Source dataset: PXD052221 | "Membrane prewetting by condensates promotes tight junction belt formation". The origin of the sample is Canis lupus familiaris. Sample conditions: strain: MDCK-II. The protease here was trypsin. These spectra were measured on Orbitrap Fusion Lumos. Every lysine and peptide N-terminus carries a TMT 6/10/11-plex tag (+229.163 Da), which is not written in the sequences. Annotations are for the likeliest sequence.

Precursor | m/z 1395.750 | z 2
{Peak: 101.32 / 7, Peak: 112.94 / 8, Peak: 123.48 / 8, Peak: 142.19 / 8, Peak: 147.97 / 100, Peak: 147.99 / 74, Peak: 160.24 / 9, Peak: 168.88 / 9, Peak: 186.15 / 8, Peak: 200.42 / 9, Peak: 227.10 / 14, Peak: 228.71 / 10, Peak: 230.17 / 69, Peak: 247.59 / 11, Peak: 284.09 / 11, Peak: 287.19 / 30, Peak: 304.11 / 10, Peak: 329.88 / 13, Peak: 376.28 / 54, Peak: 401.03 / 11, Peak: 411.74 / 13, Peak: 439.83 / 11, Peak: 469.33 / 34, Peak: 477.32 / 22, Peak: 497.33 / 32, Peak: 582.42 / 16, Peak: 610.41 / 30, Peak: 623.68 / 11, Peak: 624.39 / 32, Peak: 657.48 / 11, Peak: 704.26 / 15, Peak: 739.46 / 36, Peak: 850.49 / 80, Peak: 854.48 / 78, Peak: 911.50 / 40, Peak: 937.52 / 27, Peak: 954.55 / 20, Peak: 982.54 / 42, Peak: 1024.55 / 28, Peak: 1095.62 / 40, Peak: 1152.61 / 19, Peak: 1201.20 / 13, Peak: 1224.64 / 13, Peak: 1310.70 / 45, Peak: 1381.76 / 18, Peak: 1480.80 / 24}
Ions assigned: 376.28 is y1 | 477.32 is y2 | 624.39 is y3 | 850.49 is y5 | 937.52 is y6 | 1024.55 is y7 | 1152.61 is y9 | 287.19 is b1 | 497.33 is b3 | 610.41 is b4 | 739.46 is b5 | 854.48 is b6 | 911.50 is b7 | 982.54 is b8 | 1095.62 is b9 | 1381.76 is b12 | 469.33 is a3 | 582.42 is a4 | 954.55 is a8 | 227.10 is int PE | 230.17 is cleaved tag
Proposed peptide: GPLLEDGALSQAVSAGASSPEFTK
Confidence: high, 99%
Alternative assignments: none close
Modified residues: only the fixed ones
Elemental formula: C117[13C]8H202N28[15N]2O41
Intensity explained: 62%
Protein: Family with sequence similarity 98 member A (FAM98A, A0A8C0Z5D4)
Protein positions: 21-44
Species: Canis lupus
Observed mass: 2789.485 Da